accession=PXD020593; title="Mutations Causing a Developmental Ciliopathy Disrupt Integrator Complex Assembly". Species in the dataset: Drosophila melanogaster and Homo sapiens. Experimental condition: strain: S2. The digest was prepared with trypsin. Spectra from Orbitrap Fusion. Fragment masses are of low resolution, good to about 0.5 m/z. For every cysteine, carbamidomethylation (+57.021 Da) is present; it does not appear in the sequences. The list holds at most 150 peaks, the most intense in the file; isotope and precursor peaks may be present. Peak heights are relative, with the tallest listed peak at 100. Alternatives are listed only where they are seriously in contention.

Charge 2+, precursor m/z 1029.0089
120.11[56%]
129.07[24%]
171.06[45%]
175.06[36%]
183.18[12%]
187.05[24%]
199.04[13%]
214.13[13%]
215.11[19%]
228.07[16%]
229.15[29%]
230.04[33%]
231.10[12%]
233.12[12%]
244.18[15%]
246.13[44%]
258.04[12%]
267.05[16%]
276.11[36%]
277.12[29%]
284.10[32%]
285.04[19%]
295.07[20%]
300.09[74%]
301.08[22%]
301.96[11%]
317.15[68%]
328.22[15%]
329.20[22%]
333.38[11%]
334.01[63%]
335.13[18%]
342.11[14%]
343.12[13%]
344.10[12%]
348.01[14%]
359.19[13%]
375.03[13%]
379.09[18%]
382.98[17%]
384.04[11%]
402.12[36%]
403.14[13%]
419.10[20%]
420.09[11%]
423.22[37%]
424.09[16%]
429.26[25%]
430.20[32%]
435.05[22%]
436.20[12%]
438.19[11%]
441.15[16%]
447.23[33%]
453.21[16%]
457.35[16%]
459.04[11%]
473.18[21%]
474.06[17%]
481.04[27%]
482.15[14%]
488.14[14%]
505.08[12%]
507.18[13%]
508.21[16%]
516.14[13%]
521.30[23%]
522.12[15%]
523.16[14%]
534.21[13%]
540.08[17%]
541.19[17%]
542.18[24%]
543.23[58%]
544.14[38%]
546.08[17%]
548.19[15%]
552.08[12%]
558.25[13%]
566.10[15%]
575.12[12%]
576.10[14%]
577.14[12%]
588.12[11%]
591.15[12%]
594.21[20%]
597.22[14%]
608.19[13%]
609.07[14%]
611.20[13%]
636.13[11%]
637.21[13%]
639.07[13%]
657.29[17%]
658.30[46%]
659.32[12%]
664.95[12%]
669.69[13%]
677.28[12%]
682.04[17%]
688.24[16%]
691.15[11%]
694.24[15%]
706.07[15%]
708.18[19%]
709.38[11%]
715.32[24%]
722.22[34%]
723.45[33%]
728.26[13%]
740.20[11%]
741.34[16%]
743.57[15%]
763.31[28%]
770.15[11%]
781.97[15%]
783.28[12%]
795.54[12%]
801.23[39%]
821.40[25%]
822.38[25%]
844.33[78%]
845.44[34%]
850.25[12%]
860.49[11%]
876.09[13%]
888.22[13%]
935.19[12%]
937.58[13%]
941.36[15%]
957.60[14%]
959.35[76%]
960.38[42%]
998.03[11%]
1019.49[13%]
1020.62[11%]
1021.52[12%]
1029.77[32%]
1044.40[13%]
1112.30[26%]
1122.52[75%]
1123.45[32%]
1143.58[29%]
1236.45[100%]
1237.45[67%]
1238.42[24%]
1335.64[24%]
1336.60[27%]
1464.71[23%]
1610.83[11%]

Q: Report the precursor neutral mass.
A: That works out to 2056.003 Da: (m/z − 1.00728) × 2.

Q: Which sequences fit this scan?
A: IGEFFQVNYDWDLLAAR - 99%

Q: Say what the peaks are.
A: 175.06 y1+ +R, 246.13 y2+ +A, 317.15 y3+ +A, 430.20 y4+ +L, 543.23 y5+ +L, 658.30 y6+ +D, 844.33 y7+ +W, 959.35 y8+ +D, 1122.52 y9+ +Y, 1236.45 y10+ +N, 1335.64 y11+ +V, 1610.83 y13+ +FQ, 171.06 b2+ +IG, 300.09 b3+ +E, 447.23 b4+ +F, 594.21 b5+ +F, 722.22 b6+ +Q, 821.40 b7+ +V, 228.07 y2-H2O+, 120.11 F immonium, 659.32 y6+ isotope, 845.44 y7+ isotope, 960.38 y8+ isotope, 1123.45 y9+ isotope, 1237.45 y10+ isotope